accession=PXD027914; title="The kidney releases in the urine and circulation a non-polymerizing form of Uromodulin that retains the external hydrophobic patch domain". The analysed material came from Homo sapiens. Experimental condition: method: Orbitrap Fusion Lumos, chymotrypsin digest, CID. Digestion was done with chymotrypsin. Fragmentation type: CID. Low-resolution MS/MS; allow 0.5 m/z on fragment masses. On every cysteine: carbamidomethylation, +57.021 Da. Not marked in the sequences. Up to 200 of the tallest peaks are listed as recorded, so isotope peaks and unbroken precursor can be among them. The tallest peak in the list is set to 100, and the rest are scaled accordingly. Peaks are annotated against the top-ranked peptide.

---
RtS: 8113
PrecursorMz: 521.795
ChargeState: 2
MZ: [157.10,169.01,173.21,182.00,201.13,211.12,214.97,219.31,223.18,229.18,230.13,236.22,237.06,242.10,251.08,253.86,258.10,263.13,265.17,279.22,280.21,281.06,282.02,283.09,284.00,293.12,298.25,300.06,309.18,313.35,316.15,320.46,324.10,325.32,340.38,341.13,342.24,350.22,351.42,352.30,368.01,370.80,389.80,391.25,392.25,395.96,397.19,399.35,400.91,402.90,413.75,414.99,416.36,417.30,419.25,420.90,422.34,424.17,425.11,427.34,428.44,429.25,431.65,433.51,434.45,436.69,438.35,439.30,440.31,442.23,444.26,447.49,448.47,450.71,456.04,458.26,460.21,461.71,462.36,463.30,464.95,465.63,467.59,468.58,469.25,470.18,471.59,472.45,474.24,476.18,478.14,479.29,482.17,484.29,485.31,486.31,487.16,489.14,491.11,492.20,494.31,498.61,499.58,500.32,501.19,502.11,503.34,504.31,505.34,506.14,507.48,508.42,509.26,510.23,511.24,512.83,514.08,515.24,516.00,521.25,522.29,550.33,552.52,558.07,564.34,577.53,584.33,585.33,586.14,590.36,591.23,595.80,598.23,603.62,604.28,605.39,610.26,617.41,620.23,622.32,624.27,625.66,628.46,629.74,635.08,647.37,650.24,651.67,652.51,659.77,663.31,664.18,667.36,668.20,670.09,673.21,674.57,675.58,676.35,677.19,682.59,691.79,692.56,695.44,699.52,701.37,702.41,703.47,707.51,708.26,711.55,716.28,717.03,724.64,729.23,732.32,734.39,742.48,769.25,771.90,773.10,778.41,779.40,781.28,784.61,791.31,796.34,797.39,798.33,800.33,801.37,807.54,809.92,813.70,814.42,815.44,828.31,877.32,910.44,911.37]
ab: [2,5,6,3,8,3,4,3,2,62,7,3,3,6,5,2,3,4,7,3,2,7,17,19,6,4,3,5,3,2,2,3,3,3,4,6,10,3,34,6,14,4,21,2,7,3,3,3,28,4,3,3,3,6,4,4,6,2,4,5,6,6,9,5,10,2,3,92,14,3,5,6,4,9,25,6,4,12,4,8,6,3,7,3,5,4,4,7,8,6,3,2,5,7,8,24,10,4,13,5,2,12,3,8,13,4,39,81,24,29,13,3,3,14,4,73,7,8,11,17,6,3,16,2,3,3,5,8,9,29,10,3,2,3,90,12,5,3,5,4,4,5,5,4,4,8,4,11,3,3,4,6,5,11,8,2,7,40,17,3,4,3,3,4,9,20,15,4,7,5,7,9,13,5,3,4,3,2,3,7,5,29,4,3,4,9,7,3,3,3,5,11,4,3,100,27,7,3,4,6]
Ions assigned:
229.18,y2 +PL
342.24,y3 +L
439.30,y4 +P
552.52,y5 +L
778.41,y7 +PE
265.17,b2 +YT
604.28,b5 +PEL
701.37,b6 +P
814.42,b7 +L
512.83,precursor-H2O²⁺
440.31,y4 13C
605.39,b5 13C
779.40,y7 13C
815.44,b7 13C
Candidate: YTPELPLPL - very high, 99%
Chemical formula: C51H79N9O14
Share of listed intensity explained: 29%
Backbone bonds with an ion: 5 of 8
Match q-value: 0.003
Organism: Homo sapiens